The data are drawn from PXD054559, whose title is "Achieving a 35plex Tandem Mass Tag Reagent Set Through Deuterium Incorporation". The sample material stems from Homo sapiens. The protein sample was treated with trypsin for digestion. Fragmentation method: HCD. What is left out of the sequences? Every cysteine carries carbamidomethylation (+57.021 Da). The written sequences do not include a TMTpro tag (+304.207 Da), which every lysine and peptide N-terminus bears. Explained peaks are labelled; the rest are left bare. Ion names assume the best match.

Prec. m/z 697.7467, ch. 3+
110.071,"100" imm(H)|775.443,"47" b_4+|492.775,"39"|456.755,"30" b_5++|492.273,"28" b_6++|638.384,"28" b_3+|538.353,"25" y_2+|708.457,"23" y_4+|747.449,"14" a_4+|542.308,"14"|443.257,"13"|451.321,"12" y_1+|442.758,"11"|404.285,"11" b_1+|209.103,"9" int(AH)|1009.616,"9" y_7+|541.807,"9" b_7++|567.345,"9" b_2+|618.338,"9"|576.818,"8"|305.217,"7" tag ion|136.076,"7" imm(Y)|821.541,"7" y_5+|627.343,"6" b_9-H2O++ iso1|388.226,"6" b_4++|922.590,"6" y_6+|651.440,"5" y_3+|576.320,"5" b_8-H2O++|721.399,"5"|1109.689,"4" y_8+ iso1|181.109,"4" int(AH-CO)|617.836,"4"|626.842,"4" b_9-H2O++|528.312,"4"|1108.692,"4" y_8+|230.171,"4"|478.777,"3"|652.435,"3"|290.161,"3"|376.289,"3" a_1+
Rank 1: VYAHHAVSTLGISK
Confidence: 0.99
Next best: none in contention
Modified residues: only the fixed ones | Theoretical neutral mass: 2090.2134 Da | Precursor mass error: +2.3 ppm | Cleavages seen: 13 of 13 | Source protein: Inactive hydroxysteroid dehydrogenase-like protein 1 (HSDL1, Q3SXM5) | Organism: Homo sapiens | Precursor neutral mass: 2090.218 Da | Stretches of unproven order: none